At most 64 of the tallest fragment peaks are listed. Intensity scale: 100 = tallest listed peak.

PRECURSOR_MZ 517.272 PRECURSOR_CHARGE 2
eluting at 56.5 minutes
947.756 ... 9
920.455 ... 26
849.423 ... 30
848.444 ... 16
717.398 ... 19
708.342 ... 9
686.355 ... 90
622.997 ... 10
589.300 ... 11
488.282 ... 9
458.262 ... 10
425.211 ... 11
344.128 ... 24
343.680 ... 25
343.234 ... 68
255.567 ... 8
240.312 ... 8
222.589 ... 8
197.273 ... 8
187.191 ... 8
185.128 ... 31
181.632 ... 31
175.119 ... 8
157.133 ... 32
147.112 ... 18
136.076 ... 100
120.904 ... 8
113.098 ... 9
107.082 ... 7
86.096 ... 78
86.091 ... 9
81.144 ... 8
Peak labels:
y1	147.112
y3	343.234
y4	458.262
y5	589.300
y6	686.355
y6(2+)	343.680
y7	849.423
y7(2+)	425.211
y8	920.455
b2	185.128
a2	157.133
int(PMD)	344.128
L/I immonium	86.096
Y immonium	136.076
Sequence: IAYPMDPVK
Estimated confidence: 0.99
Close rivals: none close
Molecular formula: C48H76N10O13S
Calculated monoisotopic mass: 1032.5314 Da
Stretches of unproven order: P7-V8

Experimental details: The sample is from Arabidopsis thaliana. Recorded for this sample: genotype: DCS3 overexpression (HA tag); treatment: immunoprecipitation bait DCS3 (HA tag). Enzyme: trypsin. Peptides were fragmented with HCD and the spectra were recorded on Orbitrap Fusion.